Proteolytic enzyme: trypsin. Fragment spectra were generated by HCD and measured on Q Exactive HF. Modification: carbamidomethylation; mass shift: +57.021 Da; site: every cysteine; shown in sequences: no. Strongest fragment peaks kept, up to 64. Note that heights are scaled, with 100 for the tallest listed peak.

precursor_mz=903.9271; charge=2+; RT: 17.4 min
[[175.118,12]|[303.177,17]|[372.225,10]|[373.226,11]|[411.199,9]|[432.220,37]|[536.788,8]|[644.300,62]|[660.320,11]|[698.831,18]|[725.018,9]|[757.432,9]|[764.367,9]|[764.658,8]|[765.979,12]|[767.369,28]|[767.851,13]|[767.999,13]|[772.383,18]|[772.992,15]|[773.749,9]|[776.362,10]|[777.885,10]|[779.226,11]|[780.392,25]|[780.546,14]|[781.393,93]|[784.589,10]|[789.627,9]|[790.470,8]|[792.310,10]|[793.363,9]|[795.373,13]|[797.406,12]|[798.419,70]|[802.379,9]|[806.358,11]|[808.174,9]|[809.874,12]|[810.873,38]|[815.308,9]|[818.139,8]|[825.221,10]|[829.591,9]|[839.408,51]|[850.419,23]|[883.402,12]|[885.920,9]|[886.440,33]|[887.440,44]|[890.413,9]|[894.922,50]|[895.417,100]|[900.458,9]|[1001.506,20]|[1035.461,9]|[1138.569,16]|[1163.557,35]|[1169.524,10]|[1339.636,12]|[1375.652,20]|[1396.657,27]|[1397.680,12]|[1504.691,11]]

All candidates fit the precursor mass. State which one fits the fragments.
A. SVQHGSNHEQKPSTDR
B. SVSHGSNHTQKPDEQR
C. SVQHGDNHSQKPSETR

B. Per candidate, the matched b and y ions number 2 for A, 19 for B and 2 for C.

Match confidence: high
Marked peaks:
y1	175.12
y2	303.18
b4	411.20
y3	432.22
y5	644.30
y12(2+)	698.83
y13(2+)	767.37
y6	772.38
y14-NH3(2+)	802.38
b8	806.36
y14(2+)	810.87
parent-H2O(2+)	894.92
parent-NH3(2+)	895.42
y7	900.46
y8	1001.51
b10	1035.46
y9	1138.57
b11	1163.56
y11	1339.64
b13	1375.65
y12	1396.66
b14	1504.69